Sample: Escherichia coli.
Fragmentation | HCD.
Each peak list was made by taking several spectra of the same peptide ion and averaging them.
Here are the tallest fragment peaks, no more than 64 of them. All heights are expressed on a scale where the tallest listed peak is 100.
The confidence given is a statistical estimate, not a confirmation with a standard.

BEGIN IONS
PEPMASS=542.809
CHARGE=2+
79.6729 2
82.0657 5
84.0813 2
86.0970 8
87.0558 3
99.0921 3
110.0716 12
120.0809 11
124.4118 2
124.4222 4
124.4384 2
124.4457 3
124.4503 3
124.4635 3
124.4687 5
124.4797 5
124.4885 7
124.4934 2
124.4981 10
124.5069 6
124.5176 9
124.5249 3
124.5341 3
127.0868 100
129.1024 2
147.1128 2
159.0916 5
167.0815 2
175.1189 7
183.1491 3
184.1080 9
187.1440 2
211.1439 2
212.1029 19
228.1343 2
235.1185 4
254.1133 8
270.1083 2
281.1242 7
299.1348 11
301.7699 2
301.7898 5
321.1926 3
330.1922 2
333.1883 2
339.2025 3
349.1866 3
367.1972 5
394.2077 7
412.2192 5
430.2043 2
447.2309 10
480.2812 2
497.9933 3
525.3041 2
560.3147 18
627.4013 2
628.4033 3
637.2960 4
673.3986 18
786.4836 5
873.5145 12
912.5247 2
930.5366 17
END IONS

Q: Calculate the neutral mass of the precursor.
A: 1083.603 Da, obtained as 2 × (m/z − 1.00728).

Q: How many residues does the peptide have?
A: It has 10 residues.

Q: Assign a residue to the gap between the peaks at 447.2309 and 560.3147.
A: Between the peaks lies a gap of 113.0838, matching leucine or isoleucine (L/I), for which the residue mass is 113.0841.

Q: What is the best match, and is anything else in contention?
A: (cam)-PGSLLINASR
Confidence: confident, 99%

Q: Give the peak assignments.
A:
127.0868 a1
212.1029 b2
560.3147 y5
673.3986 y6
930.5366 y9
873.5145 y8
299.1348 b3
447.2309 y4
184.1080 a2
86.0970 L/I immonium
394.2077 b4-H2O
175.1189 y1
281.1242 b3-H2O
412.2192 b4
786.4836 y7
87.0558 N immonium
228.1343 internal-IN
333.1883 y3
912.5247 y9-H2O
430.2043 y4-NH3
525.3041 b5

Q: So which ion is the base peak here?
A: m/z: 127.0868 | Ion: a1 | Description: the first residue (P), charge 1+, minus CO

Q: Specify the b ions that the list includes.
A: b2, b3, b4 and b5.